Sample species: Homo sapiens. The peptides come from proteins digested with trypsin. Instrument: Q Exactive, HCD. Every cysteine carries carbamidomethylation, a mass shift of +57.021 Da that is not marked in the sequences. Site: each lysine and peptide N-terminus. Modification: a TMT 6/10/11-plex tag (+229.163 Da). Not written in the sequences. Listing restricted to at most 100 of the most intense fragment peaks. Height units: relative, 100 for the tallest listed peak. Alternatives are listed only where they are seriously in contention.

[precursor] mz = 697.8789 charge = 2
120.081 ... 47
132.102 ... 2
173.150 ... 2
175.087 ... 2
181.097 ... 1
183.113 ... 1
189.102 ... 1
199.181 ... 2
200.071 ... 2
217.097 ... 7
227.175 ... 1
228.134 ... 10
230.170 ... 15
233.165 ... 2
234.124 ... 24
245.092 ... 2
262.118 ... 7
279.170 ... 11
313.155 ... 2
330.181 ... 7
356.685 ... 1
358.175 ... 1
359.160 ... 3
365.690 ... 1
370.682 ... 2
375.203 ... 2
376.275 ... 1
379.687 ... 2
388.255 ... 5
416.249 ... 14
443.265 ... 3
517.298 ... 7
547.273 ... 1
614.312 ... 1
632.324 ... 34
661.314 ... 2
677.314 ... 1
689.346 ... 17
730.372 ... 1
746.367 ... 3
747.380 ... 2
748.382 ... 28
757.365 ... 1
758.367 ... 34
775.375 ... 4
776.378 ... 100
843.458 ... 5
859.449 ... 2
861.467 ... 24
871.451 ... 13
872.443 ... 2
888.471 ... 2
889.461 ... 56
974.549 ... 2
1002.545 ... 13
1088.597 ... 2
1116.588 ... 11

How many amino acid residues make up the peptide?
Number of residues: 10.

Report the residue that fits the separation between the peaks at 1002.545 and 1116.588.
A difference of 114.043 is observed; it matches asparagine (N), residue mass 114.043.

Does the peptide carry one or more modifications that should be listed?
Nope.

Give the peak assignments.
immonium F 120.081
y1 132.102
II-CO internal 199.181
II internal 227.175
IN internal 228.134
tag ion 230.170
NF-CO internal 234.124
NF internal 262.118
y2 279.170
y3-H2O 375.203
a1 388.255
b1 416.249
b2 517.298
b3-H2O 614.312
b3 632.324
b4 689.346
a5 748.382
b5-H2O 758.367
b5 776.378
a6 861.467
b6-H2O 871.451
b6 889.461
a7 974.549
b7 1002.545
a8 1088.597
b8 1116.588

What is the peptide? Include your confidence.
WTDGSIINFI
Match probability: 99%
Alternatives: n/a

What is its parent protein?
C-type mannose receptor 2 (MRC2, Q9UBG0), residues 902 to 911.

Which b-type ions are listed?
b1, b2, b3, b4, b5, b6, b7 and b8.

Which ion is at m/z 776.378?
At m/z 776.378: b5, corresponding to the first 5 residues (WTDGS), charge 1+.